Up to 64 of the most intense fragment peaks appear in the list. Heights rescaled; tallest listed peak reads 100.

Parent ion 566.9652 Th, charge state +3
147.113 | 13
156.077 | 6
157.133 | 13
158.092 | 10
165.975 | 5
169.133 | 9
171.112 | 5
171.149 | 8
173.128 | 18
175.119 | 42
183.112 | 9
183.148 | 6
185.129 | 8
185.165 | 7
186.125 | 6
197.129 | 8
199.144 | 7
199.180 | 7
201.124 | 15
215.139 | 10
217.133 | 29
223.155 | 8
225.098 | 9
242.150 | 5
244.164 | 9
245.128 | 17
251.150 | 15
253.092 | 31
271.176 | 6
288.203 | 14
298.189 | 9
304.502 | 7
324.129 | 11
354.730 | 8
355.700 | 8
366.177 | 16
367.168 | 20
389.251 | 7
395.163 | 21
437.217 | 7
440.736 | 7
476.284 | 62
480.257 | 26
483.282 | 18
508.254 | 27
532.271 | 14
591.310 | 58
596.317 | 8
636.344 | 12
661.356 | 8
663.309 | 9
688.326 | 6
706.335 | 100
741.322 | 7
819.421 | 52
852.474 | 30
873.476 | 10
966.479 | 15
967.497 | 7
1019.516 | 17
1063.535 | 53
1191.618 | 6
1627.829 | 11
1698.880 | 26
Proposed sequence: AADHLKPFLDDSTLR
Chance of being right: 0.99
Molecular formula: C75H119N21O24 | Theoretical neutral mass: 1697.8737 Da | Precursor mass error: +0.1 ppm | Bond coverage: 12 of 14 | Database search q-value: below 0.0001 | Neutral mass: 1697.874 Da | Residues the ladder does not order: A2-H4
Fragment ions:
y1-NH3	158.092
y1	175.119
y3-H2O^2+	186.125
int TL-H2O	197.129
int TL	215.139
int PF-CO	217.133
int HL-CO	223.155
int DH-CO	225.098
int PF	245.128
int HL	251.150
int DH	253.092
y2-NH3	271.176
y2	288.203
int ADH	324.129
int DHL	366.177
y3	389.251
b4	395.163
b8^2+	440.736
y4	476.284
a5	480.257
b5	508.254
y9^2+	532.271
y5	591.310
y10^2+	596.317
b6	636.344
y6-H2O	688.326
y6	706.335
y7	819.421
y8	966.479
y9	1063.535
y10	1191.618
y14	1627.829
precursor	1698.880

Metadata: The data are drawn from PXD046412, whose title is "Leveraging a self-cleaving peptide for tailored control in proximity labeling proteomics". Material from Homo sapiens was analysed. Sample details: material: cells; extract: streptavidin pull-down of biotinylated proteins. Digestion of the proteins employed trypsin. The instrument used was Q Exactive HF. Fragment m/z values are singly charged equivalents where a charge could be assigned, and as recorded otherwise.